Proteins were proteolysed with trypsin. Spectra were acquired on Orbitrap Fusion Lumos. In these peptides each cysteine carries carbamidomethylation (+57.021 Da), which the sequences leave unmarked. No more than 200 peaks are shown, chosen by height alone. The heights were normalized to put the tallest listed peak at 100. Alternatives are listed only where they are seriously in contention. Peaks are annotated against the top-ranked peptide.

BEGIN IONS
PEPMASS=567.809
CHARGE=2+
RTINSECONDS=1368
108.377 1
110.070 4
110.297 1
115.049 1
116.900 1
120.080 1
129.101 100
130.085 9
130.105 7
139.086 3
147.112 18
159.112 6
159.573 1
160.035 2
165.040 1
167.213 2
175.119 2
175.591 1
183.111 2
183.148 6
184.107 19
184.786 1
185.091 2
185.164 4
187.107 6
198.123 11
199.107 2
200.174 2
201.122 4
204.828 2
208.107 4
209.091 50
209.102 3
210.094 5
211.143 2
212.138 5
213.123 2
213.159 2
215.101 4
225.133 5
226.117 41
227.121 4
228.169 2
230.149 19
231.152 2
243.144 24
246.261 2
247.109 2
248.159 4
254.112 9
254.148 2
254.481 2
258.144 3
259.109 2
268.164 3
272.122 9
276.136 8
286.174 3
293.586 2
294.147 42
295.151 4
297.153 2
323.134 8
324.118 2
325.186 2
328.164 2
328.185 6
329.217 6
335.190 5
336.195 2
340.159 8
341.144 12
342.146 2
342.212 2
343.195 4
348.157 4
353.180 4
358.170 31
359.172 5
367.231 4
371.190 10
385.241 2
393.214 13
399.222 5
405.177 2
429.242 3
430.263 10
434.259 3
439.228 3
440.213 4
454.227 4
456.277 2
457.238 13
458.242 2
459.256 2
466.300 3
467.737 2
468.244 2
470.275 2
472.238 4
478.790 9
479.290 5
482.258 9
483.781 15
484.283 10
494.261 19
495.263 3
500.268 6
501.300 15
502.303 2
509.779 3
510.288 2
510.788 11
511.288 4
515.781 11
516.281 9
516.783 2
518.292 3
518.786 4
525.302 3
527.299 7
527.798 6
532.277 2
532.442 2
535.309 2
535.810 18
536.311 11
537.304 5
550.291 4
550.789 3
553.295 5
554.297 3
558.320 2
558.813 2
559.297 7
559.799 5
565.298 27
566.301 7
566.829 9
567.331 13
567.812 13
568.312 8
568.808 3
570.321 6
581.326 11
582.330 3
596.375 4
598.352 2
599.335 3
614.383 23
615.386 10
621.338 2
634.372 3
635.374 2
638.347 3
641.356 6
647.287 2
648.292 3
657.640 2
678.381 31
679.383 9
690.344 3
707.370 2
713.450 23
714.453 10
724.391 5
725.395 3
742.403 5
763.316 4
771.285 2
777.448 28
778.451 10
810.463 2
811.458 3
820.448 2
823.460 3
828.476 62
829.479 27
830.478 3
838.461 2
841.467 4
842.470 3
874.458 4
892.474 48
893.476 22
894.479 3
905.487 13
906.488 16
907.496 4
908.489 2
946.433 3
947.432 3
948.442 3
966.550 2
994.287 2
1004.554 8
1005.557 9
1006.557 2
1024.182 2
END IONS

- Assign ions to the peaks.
  y1 +K at 147.112 | y2 +M(ox) at 294.147 | y3 +V at 393.214 | y4 +T at 494.261 | y5 +A at 565.298 | y6 +L at 678.381 | y7 +V at 777.448 | y8 +D at 892.474 | y9++ +K at 510.788 | b2 +NK at 243.144 | b3 +D at 358.170 | b4 +V at 457.238 | b5 +L at 570.321 | b6 +A at 641.356 | b7 +T at 742.403 | b8 +V at 841.467 | y1-H2O at 129.101 | y1-NH3 at 130.085 | y2-CH4SO at 230.149 | y2-H2O at 276.136 | y3-CH4SO at 329.217 | y4-CH4SO at 430.263 | y5-CH4SO at 501.300 | y6-CH4SO at 614.383 | y7-CH4SO at 713.450 | y8-CH4SO at 828.476 | y8-H2O at 874.458 | y9-CH4SO++ at 478.790 | b2-H2O at 225.133 | b2-NH3 at 226.117 | b3-H2O at 340.159 | b3-NH3 at 341.144 | b4-H2O at 439.228 | b4-NH3 at 440.213 | b5-NH3 at 553.295 | b7-H2O at 724.391 | b8-H2O at 823.460 | a4 at 429.242 | parent-CH4SO++ at 535.810 | parent-NH3++ at 559.297 | parent++ at 567.812 | int. LAT-H2O at 268.164 | int. LAT at 286.174 | int. DVL at 328.185 | int. KDV at 343.195 | int. TVM(ox) at 348.157 | int. VLAT at 385.241 | int. DVLA at 399.222 | int. KDVL at 456.277 | y1-H2O isotope at 130.105 | b2-NH3 isotope at 227.121 | y2-CH4SO isotope at 231.152 | y2 isotope at 295.151 | b3-NH3 isotope at 342.146 | b3 isotope at 359.172 | b4 isotope at 458.242 | y9-CH4SO++ isotope at 479.290 | y4 isotope at 495.263 | y5-CH4SO isotope at 502.303 | y9++ isotope at 511.288 | parent-CH4SO++ isotope at 536.311 | b5-NH3 isotope at 554.297 | parent-NH3++ isotope at 559.799 | y5 isotope at 566.301 | parent++ isotope at 568.312 | y6-CH4SO isotope at 615.386 | y6 isotope at 679.383 | y7-CH4SO isotope at 714.453 | b7-H2O isotope at 725.395 | y7 isotope at 778.451 | y8-CH4SO isotope at 829.479 | y8-CH4SO 2nd isotope at 830.478 | b8 isotope at 842.470 | y8 isotope at 893.476 | y8 2nd isotope at 894.479

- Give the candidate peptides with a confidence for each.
  NKDVLATVM(ox)K (0.99)